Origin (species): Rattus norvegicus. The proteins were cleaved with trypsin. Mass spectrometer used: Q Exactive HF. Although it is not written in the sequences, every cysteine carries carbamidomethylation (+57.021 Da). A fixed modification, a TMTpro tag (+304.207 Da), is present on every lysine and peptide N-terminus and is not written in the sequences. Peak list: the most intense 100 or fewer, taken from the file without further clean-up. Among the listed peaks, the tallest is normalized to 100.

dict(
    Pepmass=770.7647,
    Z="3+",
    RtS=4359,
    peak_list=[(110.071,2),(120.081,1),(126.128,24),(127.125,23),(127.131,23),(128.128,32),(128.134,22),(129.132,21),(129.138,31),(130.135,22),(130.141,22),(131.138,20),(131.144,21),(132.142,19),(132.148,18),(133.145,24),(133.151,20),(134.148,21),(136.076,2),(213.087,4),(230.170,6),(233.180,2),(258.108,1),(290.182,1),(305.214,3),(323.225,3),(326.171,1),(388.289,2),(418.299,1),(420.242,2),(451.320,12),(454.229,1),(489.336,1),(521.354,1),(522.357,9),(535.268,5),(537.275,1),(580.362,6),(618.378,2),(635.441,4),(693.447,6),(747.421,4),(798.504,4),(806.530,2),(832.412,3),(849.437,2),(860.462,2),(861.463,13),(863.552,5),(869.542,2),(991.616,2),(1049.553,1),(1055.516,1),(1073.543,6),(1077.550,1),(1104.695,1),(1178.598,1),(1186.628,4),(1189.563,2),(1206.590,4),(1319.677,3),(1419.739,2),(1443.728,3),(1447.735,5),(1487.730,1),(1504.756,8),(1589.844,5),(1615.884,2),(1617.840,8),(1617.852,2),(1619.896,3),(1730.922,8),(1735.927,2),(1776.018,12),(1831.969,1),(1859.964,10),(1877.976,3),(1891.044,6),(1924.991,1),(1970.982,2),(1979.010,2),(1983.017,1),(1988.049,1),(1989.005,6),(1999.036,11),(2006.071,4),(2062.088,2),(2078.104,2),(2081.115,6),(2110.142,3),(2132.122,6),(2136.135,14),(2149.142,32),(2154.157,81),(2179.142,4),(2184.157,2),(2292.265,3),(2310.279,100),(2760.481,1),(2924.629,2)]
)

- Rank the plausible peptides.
  DDTGRVEELQGLLEK
Certainty: 0.99

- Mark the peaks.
  451.320 is y1 | 580.362 is y2 | 693.447 is y3 | 806.530 is y4 | 863.552 is y5 | 991.616 is y6 | 1104.695 is y7 | 1776.018 is y13 | 1891.044 is y14 | 420.242 is b1 | 535.268 is b2 | 849.437 is b5 | 1077.550 is b7 | 1206.590 is b8 | 1319.677 is b9 | 1447.735 is b10 | 1504.756 is b11 | 1617.840 is b12 | 1730.922 is b13 | 1859.964 is b14 | 832.412 is b5-NH3 | 1189.563 is b8-NH3 | 1487.730 is b11-NH3 | 1049.553 is a7 | 1178.598 is a8 | 1419.739 is a10 | 1589.844 is a12 | 1831.969 is a14 | 2310.279 is parent | 305.214 is tag ion | 126.128 is reporter | 127.125 is reporter | 127.131 is reporter | 128.128 is reporter | 128.134 is reporter | 129.132 is reporter | 129.138 is reporter | 130.135 is reporter | 130.141 is reporter | 131.138 is reporter | 131.144 is reporter | 132.142 is reporter | 132.148 is reporter | 133.145 is reporter | 133.151 is reporter | 134.148 is reporter
Probably co-isolated: LAEENPDLQEAYIAK, 3+, precursor 771.43. Ions: 489.336 is b2 | 522.357 is y2 | 618.378 is b3 | 635.441 is y3 | 747.421 is b4 | 798.504 is y4 | 861.463 is b5 | 869.542 is y5 | 1073.543 is b7 | 1186.628 is b8 | 1443.728 is b10